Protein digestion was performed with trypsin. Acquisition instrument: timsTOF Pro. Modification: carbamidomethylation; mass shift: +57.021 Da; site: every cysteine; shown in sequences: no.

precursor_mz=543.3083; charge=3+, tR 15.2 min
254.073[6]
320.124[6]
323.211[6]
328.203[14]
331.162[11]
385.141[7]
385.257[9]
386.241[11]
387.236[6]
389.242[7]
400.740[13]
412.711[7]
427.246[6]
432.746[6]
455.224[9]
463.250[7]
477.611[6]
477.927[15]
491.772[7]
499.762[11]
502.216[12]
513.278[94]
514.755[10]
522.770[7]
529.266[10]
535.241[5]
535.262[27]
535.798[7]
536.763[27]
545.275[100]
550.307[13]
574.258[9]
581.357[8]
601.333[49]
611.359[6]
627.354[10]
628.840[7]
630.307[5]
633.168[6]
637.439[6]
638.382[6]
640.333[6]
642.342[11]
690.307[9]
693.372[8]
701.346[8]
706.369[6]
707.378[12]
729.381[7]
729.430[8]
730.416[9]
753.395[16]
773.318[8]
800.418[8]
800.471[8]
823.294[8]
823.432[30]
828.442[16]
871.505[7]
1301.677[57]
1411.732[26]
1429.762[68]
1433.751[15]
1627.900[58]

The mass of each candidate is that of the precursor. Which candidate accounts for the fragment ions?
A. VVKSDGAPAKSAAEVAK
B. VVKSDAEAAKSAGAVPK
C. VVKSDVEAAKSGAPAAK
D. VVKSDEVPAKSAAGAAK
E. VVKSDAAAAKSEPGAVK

C, that is, VVKSDVEAAKSGAPAAK.

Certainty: 0.99
Peak labels: y15 (1429.762), prec (1627.900), y14 (1301.677), y7 (601.333), y15-H2O (1411.732), b8 (828.442), y9++ (400.740), y12++ (550.307), y4 (386.241), y14-H2O++ (642.342), int KSD (331.162), y9 (800.471), y8 (729.430), y11-H2O++ (491.772), y10 (871.505), y15-H2O++ (706.369), y10-H2O++ (427.246)